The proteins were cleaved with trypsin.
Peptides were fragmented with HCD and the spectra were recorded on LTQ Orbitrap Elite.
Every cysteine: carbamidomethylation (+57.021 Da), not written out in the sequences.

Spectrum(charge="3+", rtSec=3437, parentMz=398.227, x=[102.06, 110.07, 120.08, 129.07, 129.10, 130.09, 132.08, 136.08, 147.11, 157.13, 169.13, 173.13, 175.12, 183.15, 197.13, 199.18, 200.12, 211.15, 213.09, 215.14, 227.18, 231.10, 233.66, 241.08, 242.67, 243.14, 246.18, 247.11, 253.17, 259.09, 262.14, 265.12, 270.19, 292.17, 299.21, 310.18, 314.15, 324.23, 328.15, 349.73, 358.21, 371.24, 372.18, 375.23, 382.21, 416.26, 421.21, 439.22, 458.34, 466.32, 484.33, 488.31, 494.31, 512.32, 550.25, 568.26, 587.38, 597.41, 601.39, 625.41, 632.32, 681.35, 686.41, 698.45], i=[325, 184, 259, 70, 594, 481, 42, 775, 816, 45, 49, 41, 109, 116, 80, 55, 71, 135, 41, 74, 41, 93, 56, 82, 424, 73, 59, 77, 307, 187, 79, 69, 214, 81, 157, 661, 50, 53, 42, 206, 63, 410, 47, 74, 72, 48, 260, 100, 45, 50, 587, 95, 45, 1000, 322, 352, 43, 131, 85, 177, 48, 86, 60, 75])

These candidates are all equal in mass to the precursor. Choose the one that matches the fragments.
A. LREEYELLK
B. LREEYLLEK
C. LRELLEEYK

LRELLEEYK, labeled C. Matched b and y ions stand at 3 for A, 3 for B and 9 for C.

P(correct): 99%
Peaks accounted for: 102.06 (imm E), 129.10 (y_1-H2O), 130.09 (y_1-NH3), 136.08 (imm Y), 147.11 (y_1), 199.18 (internal LL-CO), 200.12 (b_3 2+), 215.14 (internal EL-CO), 227.18 (internal LL), 231.10 (internal EE-CO), 241.08 (internal EE-H2O), 243.14 (internal EL), 253.17 (b_2-NH3), 259.09 (internal EE), 270.19 (b_2), 292.17 (y_2-H2O), 310.18 (y_2), 371.24 (a_3), 372.18 (internal LEE), 382.21 (b_3-NH3), 421.21 (y_3-H2O), 439.22 (y_3), 484.33 (a_4), 494.31 (b_4-H2O), 512.32 (b_4), 550.25 (y_4-H2O), 568.26 (y_4), 597.41 (a_5), 625.41 (b_5), 681.35 (y_5)